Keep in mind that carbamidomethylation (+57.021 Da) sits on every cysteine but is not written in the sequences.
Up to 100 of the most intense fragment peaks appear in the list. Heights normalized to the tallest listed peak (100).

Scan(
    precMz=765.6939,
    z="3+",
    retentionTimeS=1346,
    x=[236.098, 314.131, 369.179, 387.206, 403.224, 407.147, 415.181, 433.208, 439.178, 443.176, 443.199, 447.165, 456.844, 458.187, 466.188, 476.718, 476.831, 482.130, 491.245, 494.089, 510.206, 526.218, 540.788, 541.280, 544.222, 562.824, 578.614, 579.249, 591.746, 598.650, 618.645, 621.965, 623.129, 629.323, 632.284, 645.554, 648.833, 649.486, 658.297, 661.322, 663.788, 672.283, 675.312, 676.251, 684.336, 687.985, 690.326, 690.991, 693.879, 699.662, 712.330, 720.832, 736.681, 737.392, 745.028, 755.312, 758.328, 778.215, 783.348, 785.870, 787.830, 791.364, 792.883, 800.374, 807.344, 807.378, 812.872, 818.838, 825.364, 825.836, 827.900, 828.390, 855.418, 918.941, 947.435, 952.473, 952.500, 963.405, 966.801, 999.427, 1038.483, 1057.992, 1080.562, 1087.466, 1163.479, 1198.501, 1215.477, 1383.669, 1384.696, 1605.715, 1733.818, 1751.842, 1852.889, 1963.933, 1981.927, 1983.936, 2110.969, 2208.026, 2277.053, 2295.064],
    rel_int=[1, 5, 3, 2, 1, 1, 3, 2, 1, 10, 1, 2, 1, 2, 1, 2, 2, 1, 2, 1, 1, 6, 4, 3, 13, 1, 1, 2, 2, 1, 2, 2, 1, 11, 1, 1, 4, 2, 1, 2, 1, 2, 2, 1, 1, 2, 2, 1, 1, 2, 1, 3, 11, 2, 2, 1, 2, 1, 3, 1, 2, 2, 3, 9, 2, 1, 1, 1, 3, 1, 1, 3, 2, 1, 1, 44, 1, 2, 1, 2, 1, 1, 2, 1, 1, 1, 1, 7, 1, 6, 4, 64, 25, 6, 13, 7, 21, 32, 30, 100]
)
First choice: SPEETPAAESSEKPPEPEQQK (very strong, 99%)
Theoretical neutral mass: 2294.0550 Da; Error: +2.1 ppm; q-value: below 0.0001; Measured neutral mass: 2294.060 Da
Identified fragments: 403.22: y_3 | 629.32: y_5 | 855.42: y_7 | 952.47: y_8 | 1080.56: y_9 | 540.79: y_9^2 | 1383.67: y_12 | 827.90: y_15^2 | 1751.84: y_16 | 1852.89: y_17 | 1981.93: y_18 | 2110.97: y_19 | 2208.03: y_20 | 736.68: y_20^3 | 314.13: b_3 | 443.18: b_4 | 544.22: b_5 | 783.35: b_8 | 999.43: b_10 | 720.83: b_14^2 | 1733.82: y_16-H2O | 1963.93: y_18-H2O | 526.22: b_5-H2O | 663.79: b_13-NH3^2 | 825.36: b_16-NH3^2 | 415.18: a_4 | 2295.06: prec

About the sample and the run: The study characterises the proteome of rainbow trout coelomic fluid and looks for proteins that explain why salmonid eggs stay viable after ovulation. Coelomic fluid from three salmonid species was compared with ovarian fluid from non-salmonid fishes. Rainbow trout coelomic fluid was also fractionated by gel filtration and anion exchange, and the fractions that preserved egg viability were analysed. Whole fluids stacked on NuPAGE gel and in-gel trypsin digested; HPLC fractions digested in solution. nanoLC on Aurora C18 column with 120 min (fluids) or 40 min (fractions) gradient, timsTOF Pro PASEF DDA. Protease used: trypsin. Instrument | timsTOF Pro.